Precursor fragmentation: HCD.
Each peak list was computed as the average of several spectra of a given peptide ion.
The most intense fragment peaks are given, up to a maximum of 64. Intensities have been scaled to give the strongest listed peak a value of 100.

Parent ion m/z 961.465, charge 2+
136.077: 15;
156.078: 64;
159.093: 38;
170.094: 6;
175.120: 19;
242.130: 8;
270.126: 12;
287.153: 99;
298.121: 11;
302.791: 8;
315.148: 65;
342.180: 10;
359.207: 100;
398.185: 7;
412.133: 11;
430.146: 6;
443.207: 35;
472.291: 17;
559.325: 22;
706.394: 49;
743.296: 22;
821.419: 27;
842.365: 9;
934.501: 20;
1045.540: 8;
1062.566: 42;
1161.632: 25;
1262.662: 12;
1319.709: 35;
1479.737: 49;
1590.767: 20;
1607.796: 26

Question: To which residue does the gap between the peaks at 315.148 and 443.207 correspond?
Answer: A difference of 128.059 is observed; it matches glutamine (Q), residue mass 128.059.

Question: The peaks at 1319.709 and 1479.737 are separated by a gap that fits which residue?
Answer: The residue matching the gap of 160.028 is cysteine (C) with carbamidomethylation, residue mass 160.031.

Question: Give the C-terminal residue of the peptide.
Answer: That is arginine (R).

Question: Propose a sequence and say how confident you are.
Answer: (cam)-AWQC(cam)GTVQLDFSLPSR (prob. 0.99)

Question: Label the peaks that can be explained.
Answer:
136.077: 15 [?];
156.078: 64 [?];
159.093: 38 [W immonium];
170.094: 6 [?];
175.120: 19 [y(1)];
242.130: 8 [?];
270.126: 12 [?];
287.153: 99 [a(2)];
298.121: 11 [?];
302.791: 8 [?];
315.148: 65 [b(2)];
342.180: 10 [y(3)-NH3];
359.207: 100 [y(3)];
398.185: 7 [?];
412.133: 11 [?];
430.146: 6 [?];
443.207: 35 [b(3)];
472.291: 17 [y(4)];
559.325: 22 [y(5)];
706.394: 49 [y(6)];
743.296: 22 [b(6)-H2O];
821.419: 27 [y(7)];
842.365: 9 [b(7)-H2O];
934.501: 20 [y(8)];
1045.540: 8 [y(9)-NH3];
1062.566: 42 [y(9)];
1161.632: 25 [y(10)];
1262.662: 12 [?];
1319.709: 35 [y(12)];
1479.737: 49 [y(13)];
1590.767: 20 [y(14)-NH3];
1607.796: 26 [y(14)]

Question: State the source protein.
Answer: Threonine--tRNA ligase (thrS, P0A8M3), residues 477 to 492.

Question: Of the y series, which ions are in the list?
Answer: y1, y3, y4, y5, y6, y7, y8, y9, y10, y12, y13 and y14.